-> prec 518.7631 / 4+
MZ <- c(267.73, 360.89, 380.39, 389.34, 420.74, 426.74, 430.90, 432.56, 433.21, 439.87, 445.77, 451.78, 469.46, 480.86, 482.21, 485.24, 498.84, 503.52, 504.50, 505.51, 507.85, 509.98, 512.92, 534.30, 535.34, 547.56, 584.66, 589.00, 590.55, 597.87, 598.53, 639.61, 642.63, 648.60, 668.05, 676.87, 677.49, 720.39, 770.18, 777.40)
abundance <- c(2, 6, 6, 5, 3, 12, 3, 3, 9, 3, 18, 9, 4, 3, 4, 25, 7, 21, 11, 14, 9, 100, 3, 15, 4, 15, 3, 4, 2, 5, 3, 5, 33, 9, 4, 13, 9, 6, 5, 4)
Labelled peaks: y3 (433.21), b11+++ (451.78), y9-H2O++ or b7-H2O++ (509.98), y4 (534.30), y4 isotope (535.34), b8++ or b13+++ (547.56), b9++ (597.87), b10++ (648.60), b11++ (676.87), y5 (720.39), y6 (777.40)
Suggested sequence: (tmtpro)-HGMHAVVGTTGWTEER - high, 99%
PTMs: a TMTpro tag on the N-terminus; Calculated monoisotopic mass: 2071.0230 Da; Precursor error: +0.1 ppm; Matched intensity: 45%; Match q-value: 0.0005; Protein match: 4-hydroxy-tetrahydrodipicolinate reductase (dapB, A0A5P2BTD4); Location: 71-86; Stretches of unproven order: H1-T9, E14-R16

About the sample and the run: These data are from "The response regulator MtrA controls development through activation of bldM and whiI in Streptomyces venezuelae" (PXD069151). The sample is from Streptomyces venezuelae. The study asks how the response regulator MtrA controls development in Streptomyces venezuelae, whose deletion mutant is bald on R2YE but sporulates on MYM agar. Wild-type and mtrA deletion strains were grown on MYM or R2YE (without glucose) agar and compared by TMT-multiplexed proteomics. Sample details: strain: NRRL B-65442; material: mycelium from agar colonies; time: 5 days; mixed channels: wild type and mtrA deletion, each on MYM agar and R2YE agar; genome: NZ_CP018074.1. Enzyme used for proteolysis: trypsin. Spectra were recorded on Orbitrap Eclipse using CID fragmentation. Fragments were measured at unit resolution, so match them within 0.5 m/z.